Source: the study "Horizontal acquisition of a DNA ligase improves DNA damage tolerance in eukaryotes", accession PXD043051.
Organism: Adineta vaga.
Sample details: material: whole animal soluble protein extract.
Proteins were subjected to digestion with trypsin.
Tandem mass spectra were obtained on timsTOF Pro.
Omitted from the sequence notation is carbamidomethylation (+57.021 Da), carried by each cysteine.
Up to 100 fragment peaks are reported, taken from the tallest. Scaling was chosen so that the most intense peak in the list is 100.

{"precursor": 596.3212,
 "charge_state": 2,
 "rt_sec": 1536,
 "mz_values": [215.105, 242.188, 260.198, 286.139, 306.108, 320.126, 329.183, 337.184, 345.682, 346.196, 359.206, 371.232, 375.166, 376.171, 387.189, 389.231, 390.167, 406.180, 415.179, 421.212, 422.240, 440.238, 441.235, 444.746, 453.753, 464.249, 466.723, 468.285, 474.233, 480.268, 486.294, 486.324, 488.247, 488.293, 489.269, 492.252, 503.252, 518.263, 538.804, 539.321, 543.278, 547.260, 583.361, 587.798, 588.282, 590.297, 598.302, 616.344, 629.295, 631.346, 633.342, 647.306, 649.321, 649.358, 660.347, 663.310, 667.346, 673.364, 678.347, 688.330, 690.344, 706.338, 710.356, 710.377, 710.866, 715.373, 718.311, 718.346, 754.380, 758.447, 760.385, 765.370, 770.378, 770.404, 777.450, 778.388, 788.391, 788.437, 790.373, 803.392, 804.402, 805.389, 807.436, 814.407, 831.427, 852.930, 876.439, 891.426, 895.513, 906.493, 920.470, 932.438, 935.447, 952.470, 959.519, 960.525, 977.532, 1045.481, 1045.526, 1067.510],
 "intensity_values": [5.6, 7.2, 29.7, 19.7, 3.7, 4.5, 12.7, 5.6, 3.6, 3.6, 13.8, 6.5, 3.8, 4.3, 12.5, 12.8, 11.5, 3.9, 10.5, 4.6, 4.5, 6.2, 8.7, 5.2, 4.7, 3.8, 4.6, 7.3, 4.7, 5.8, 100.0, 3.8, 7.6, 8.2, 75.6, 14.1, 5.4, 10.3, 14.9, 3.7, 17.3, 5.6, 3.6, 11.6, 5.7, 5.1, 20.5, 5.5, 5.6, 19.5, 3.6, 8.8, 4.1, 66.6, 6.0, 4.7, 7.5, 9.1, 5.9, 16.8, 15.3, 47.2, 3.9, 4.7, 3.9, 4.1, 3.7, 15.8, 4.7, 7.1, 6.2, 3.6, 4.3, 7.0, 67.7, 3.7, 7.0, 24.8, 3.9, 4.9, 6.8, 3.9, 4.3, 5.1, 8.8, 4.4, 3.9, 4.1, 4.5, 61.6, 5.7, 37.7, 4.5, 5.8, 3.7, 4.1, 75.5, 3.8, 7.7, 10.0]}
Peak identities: 260.20: y2 +IK, 486.29: y4 +PE, 649.36: y5 +Y, 777.45: y6 +K, 389.23: y6^2+, 906.49: y7 +E, 453.75: y7^2+, 977.53: y8 +A, 489.27: y8^2+, 538.80: y9^2+ +V, 215.11: b2 +DV, 286.14: b3 +A, 415.18: b4 +E, 543.28: b5 +K, 706.34: b6 +Y, 803.39: b7 +P, 932.44: b8 +E, 466.72: b8^2+, 1045.53: b9 +I, 242.19: y2-18, 371.23: y3-18, 468.29: y4-18, 631.35: y5-18, 444.75: y7-18^2+, 959.52: y8-18, 480.27: y8-18^2+, 688.33: b6-18, 387.19: a4, 678.35: a6, 587.80: parent-17^2+, 329.18: int(AEK), 390.17: int(YPE), 421.21: int(EKY), 503.25: int(YPEI), 518.26: int(EKYP), 960.53: y8-18 M+1
Shortlist:
1) DVAEKYPEIK (99%)
Modifications: none; Theoretical neutral mass: 1190.6183 Da; Intensity explained: 67%; Bond coverage: 9 of 9; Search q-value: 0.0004; Order taken from the database: none